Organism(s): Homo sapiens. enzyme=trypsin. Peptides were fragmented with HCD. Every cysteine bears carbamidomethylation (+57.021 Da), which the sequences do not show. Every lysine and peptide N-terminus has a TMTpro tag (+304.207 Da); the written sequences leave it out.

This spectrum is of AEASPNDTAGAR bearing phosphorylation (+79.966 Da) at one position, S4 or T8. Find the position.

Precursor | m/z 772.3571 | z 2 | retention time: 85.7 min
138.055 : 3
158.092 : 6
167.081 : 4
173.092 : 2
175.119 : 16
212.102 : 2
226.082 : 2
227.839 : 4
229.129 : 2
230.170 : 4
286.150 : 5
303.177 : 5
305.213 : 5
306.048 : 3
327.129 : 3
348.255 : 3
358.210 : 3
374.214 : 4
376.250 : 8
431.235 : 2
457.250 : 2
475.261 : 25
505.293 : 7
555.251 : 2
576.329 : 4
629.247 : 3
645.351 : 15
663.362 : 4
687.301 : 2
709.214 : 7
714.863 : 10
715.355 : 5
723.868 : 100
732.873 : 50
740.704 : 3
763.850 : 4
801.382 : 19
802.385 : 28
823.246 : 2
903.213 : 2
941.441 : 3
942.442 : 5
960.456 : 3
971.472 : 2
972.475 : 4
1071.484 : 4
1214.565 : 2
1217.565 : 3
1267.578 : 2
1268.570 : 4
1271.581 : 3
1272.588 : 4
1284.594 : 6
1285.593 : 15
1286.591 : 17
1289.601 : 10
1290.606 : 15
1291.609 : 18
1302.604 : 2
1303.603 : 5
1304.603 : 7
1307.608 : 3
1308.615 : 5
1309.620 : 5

The modified residue is S4: AEAS[+79.9663]PNDTAGAR. y5 at 475.261 and y8 at 801.382 will fit S4 but will not fit T8.

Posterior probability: 99%
Peak labels: y5 = 475.261; y8 = 801.382; y1 = 175.119; b4-98 = 645.351; b1 = 376.250; b2 = 505.293; y1-17 = 158.092; y3 = 303.177; whole tag = 305.213; y3-17 = 286.150; b3 = 576.329; y4 = 374.214; PND internal = 327.129; y10-98 = 941.441; a1 = 348.255; y2-17 = 229.129; y5-18 = 457.250; y7-17 = 687.301; b7-98 = 971.472